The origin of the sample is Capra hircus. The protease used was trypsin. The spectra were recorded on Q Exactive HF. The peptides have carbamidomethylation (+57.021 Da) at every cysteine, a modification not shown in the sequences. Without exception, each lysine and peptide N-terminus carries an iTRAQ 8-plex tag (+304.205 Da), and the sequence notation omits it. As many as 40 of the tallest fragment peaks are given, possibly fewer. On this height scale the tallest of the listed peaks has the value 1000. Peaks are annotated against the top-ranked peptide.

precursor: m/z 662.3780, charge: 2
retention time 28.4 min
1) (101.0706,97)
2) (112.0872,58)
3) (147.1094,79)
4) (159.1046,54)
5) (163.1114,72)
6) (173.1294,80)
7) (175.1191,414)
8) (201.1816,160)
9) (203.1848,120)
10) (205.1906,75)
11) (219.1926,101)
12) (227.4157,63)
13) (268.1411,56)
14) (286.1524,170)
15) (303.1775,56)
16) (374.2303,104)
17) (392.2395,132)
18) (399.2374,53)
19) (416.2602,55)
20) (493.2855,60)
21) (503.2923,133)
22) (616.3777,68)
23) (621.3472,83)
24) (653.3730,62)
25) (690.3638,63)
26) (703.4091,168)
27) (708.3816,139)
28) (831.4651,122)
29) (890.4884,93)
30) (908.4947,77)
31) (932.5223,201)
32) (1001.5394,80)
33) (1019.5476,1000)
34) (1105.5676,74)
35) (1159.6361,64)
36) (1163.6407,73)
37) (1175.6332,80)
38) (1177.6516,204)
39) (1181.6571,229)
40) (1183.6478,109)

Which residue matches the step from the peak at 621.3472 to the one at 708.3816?
A difference of 87.0344 is observed; it matches serine (S), residue mass 87.0320.

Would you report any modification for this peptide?
No reportable modification.

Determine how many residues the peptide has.
9 residues.

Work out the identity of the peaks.
175.1191 = y1, 303.1775 = y2, 416.2602 = y3, 503.2923 = y4, 616.3777 = y5, 703.4091 = y6, 831.4651 = y7, 932.5223 = y8, 392.2395 = b1, 493.2855 = b2, 621.3472 = b3, 708.3816 = b4, 908.4947 = b6, 286.1524 = y2-NH3, 399.2374 = y3-NH3, 690.3638 = b4-H2O, 890.4884 = b6-H2O, 653.3730 = p-H2O++, 101.0706 = Imm-Q, 112.0872 = Imm-R-NH3

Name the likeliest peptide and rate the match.
STQSLSLQR
Conf.: 0.99

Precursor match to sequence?
The theoretical m/z is 662.3803, which gives an error of -3.5 ppm.